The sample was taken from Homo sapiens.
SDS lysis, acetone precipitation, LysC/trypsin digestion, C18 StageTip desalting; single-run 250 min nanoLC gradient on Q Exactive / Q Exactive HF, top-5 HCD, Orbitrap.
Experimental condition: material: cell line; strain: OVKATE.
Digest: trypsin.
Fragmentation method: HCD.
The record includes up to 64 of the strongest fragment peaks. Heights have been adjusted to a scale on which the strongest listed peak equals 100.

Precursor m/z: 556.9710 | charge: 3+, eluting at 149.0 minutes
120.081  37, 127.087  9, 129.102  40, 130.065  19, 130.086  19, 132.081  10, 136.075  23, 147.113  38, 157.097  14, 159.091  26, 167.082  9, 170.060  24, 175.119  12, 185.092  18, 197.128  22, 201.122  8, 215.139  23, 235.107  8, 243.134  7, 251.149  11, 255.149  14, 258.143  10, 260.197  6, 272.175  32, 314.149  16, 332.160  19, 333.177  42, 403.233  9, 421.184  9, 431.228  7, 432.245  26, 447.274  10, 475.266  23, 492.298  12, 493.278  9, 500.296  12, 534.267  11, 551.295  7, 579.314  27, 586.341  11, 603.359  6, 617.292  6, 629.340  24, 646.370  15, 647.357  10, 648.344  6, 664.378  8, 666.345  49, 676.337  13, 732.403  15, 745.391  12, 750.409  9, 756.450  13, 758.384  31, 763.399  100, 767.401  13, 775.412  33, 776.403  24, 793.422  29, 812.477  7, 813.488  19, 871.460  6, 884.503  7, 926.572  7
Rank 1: ELLHK(+43.01)ELPSFVGEK, low, 60%; alternatively (+43.01)-ELLHKELPSFVGEK, very low, 35%
The doubt is over which residue is modified.
Protein: Protein S100-A2 (S100A2, P29034)
Residues: 37-50
Organism: Homo sapiens
Measured neutral mass: 1667.891 Da
Labelled peaks (top candidate):
120.081  37 [imm F], 127.087  9 [?], 129.102  40 [y1-H2O], 130.065  19 [?], 130.086  19 [y1-NH3], 132.081  10 [?], 136.075  23 [?], 147.113  38 [y1], 157.097  14 [int VG], 159.091  26 [?], 167.082  9 [int PS-H2O], 170.060  24 [?], 175.119  12 [?], 185.092  18 [int PS], 197.128  22 [?], 201.122  8 [?], 215.139  23 [a2], 235.107  8 [int SF], 243.134  7 [b2], 251.149  11 [int LH], 255.149  14 [?], 258.143  10 [y2-H2O], 260.197  6 [?], 272.175  32 [?], 314.149  16 [int PSF-H2O], 332.160  19 [int PSF], 333.177  42 [y3], 403.233  9 [?], 421.184  9 [?], 431.228  7 [int PSFV], 432.245  26 [y4], 447.274  10 [?], 475.266  23 [b4-H2O], 492.298  12 [?], 493.278  9 [b4], 500.296  12 [?], 534.267  11 [?], 551.295  7 [prec-NH3^3+], 579.314  27 [y5], 586.341  11 [?], 603.359  6 [?], 617.292  6 [int PSFVGE], 629.340  24 [?], 646.370  15 [b5-H2O], 647.357  10 [b5-NH3], 648.344  6 [?], 664.378  8 [b5], 666.345  49 [y6], 676.337  13 [?], 732.403  15 [?], 745.391  12 [y7-H2O], 750.409  9 [?], 756.450  13 [?], 758.384  31 [?], 763.399  100 [y7], 767.401  13 [?], 775.412  33 [b6-H2O], 776.403  24 [?], 793.422  29 [b6], 812.477  7 [?], 813.488  19 [?], 871.460  6 [?], 884.503  7 [?], 926.572  7 [?]